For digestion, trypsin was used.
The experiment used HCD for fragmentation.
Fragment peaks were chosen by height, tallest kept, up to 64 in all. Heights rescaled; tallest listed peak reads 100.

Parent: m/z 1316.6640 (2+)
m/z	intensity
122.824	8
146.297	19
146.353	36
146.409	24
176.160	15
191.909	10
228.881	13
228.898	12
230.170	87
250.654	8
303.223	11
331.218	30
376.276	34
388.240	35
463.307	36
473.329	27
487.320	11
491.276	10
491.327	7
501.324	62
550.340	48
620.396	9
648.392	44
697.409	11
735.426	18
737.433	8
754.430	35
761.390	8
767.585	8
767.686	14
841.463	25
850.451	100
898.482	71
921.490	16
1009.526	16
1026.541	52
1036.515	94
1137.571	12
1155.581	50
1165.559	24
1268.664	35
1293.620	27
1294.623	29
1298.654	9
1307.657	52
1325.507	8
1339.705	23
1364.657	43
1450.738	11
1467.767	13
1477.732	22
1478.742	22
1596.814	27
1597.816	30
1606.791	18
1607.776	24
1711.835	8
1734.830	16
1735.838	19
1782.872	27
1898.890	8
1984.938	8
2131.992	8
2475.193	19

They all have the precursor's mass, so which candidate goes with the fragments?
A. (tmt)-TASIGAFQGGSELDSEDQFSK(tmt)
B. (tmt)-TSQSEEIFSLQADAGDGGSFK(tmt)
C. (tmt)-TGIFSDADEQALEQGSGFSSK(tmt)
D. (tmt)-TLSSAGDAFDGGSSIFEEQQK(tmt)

Candidate C. How many b and y ions does each candidate match? 3 for A, 2 for B, 31 for C and 2 for D.

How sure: secure, 99%
Explained peaks: cleaved tag (230.170); a1 (303.223); b1 (331.218); y1 (376.276); b2 (388.240); y2 (463.307); a3 (473.329); b3 (501.324); y3 (550.340); a4 (620.396); b4 (648.392); y4 (697.409); b5 (735.426); y5 (754.430); y6 (841.463); b6 (850.451); y7 (898.482); b7 (921.490); y8-NH3 (1009.526); y8 (1026.541); b8 (1036.515); y9-H2O (1137.571); y9 (1155.581); b9 (1165.559); y10 (1268.664); b10 (1293.620); b10 isotope (1294.623); p-H2O(2+) (1307.657); y11 (1339.705); b11 (1364.657); y12-NH3 (1450.738); y12 (1467.767); b12 (1477.732); b12 isotope (1478.742); y13 (1596.814); y13 isotope (1597.816); b13 (1606.791); y14 (1711.835); b14 (1734.830); b14 isotope (1735.838); y15 (1782.872); y17 (1984.938); y18 (2131.992)